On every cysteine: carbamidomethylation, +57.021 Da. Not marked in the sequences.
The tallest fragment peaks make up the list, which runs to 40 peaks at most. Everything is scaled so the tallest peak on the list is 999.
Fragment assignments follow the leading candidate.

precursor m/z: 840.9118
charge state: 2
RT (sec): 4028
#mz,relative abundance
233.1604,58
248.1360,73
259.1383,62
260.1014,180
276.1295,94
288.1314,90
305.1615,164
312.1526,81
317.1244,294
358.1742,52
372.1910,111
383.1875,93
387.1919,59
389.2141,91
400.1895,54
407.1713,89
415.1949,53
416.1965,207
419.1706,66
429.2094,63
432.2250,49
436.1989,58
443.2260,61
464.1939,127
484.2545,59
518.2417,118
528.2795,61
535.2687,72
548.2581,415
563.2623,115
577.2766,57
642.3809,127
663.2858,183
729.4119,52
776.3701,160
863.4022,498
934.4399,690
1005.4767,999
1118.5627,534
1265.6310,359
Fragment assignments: y4 at 548.2581 | y5 at 663.2858 | y6 at 776.3701 | y7 at 863.4022 | y8 at 934.4399 | y9 at 1005.4767 | y10 at 1118.5627 | y11 at 1265.6310 | b4 at 416.1965 | b5 at 563.2623 | y3-NH3 at 400.1895 | a5 at 535.2687 | internal GMQ at 317.1244 | internal MQF at 407.1713 | internal GMQF at 464.1939
Best candidate: VGMQFLAASLDMNQR
Certainty: 99%
PTMs: none
Elemental formula: C71H117N21O22S2
Error: -2.0 ppm
Share of listed intensity explained: 70%
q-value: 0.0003
Protein: Internal virion protein (gp36, A9J7C3)
Location: 240-254
Organism: Pseudomonas phage

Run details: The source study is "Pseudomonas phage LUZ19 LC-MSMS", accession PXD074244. Taxon: Pseudomonas phage LUZ19. Protein cleavage by trypsin. Mass spectrometer: impact II.